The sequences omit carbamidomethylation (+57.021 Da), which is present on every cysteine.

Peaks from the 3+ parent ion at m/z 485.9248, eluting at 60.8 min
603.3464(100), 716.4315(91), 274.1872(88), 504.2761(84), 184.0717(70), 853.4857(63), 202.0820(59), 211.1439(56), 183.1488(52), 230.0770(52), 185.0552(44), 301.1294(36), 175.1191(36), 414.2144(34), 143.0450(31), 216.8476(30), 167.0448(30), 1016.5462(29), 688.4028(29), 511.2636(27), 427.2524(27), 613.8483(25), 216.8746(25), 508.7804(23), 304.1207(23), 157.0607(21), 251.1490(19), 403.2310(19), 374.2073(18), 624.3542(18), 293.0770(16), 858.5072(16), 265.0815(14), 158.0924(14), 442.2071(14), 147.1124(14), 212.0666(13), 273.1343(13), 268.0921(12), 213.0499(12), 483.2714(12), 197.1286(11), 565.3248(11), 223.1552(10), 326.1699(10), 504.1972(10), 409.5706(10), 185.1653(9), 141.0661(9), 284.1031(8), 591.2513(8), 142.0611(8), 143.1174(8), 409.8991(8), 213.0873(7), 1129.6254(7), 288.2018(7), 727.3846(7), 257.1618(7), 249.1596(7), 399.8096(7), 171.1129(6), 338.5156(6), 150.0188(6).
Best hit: NDPLYHLVTEVR
Estimated confidence: 0.99
Runners-up: none in contention
Mods: none
Formula: C65H102N18O20
Error: +0.5 ppm
Backbone bonds with an ion: 10 of 11
Observed mass: 1454.753 Da
Assignments: 158.0924 = y1-NH3, 175.1191 = y1, 183.1488 = PL-CO internal, 202.0820 = a2, 211.1439 = PL internal, 212.0666 = b2-H2O, 213.0499 = b2-NH3, 213.0873 = DP internal, 223.1552 = HL-CO internal, 230.0770 = b2, 251.1490 = HL internal, 257.1618 = y2-NH3, 273.1343 = YH-CO internal, 274.1872 = y2, 301.1294 = YH internal, 326.1699 = DPL internal, 374.2073 = PLY internal, 403.2310 = y3, 409.5706 = y10+++, 414.2144 = LYH internal, 427.2524 = y7++, 504.2761 = y4, 508.7804 = y8++, 511.2636 = PLYH internal, 565.3248 = y9++, 603.3464 = y5, 613.8483 = y10++, 624.3542 = PLYHL internal, 716.4315 = y6, 853.4857 = y7, 1016.5462 = y8, 1129.6254 = y9

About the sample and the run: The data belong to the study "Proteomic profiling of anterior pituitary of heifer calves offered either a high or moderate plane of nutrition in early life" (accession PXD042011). Sample source (organism): Bos taurus. Conditions of this sample: material: anterior pituitary; treatment: high plane of nutrition; time: 21 weeks of age. Proteolysis was carried out with trypsin. Instrument: Q Exactive HF (fragmentation by HCD).